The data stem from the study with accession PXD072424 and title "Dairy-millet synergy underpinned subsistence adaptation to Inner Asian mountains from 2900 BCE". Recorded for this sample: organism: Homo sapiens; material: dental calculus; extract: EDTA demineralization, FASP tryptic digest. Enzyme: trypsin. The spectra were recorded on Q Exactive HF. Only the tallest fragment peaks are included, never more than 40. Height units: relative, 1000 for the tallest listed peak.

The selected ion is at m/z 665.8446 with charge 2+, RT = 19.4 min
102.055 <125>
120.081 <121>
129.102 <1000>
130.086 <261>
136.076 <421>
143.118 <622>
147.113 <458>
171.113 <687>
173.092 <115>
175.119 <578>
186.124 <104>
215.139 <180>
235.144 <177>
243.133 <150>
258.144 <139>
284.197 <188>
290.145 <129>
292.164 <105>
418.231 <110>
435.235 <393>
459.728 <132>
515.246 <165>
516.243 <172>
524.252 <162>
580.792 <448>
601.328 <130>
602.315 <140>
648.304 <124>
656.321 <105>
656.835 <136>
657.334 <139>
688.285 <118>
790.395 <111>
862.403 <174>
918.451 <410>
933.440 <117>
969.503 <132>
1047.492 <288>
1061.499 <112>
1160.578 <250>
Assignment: AVLEGAN(deam)KEAAEK
Estimated confidence: 98%
Modified residues: deamidation on N7; Theoretical neutral mass: 1329.6776 Da; Precursor error: -2.2 ppm; Matched intensity: 65%; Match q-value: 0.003; Neutral mass: 1329.675 Da; Residues the ladder does not order: A1-V2, G5-A6, K8-E9, A10-E12
Assigned peaks: 102.055 [imm(E)], 129.102 [y1-H2O+], 130.086 [y1-NH3+], 143.118 [a2+], 147.113 [y1+], 171.113 [b2+], 215.139 [internal-LE-CO], 243.133 [internal-LE], 258.144 [y2-H2O+], 284.197 [b3+], 418.231 [y4+], 459.728 [y9++], 515.246 [y10-H2O++], 524.252 [y10++], 580.792 [y11++], 656.321 [b7+], 656.835 [precursor-H2O++], 657.334 [precursor-NH3++], 790.395 [y7+], 918.451 [y9+], 1047.492 [y10+], 1160.578 [y11+]